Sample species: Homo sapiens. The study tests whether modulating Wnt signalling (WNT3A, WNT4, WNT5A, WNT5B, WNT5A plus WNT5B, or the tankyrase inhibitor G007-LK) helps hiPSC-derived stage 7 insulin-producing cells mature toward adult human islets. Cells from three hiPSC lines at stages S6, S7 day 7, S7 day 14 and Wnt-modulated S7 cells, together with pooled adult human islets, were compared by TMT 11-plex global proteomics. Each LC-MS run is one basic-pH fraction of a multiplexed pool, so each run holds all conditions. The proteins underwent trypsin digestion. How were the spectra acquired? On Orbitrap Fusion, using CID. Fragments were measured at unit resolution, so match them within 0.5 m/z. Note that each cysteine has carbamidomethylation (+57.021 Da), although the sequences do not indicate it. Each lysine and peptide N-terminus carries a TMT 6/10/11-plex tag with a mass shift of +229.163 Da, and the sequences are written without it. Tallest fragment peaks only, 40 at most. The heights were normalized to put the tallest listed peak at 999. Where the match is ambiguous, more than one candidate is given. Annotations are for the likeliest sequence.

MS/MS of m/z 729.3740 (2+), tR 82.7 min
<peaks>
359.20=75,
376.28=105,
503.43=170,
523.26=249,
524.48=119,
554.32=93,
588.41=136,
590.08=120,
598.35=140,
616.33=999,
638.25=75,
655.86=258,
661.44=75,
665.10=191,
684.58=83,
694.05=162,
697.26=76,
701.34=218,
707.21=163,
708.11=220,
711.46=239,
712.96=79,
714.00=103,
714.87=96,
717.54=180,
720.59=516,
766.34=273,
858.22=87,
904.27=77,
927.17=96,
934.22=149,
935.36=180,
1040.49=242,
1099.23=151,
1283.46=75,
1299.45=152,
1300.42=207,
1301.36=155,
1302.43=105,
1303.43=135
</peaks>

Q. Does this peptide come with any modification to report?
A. The answer is no.

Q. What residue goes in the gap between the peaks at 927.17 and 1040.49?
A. The gap comes to 113.32. The residue that fits is leucine or isoleucine (L/I), residue mass 113.08.

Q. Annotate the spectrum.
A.
y5: 588.41
y6^2 +Y: 376.28
y9 +FNS: 1099.23
b1 +E: 359.20
b4 +FNS: 707.21
b6 +YG: 927.17
b7 +L: 1040.49
b9 +WG: 1283.46
y8-NH3: 935.36
precursor-H2O^2: 720.59

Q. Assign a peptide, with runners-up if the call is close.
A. EFNSYGLWGR, 99%

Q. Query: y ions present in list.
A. y5, y6 and y9.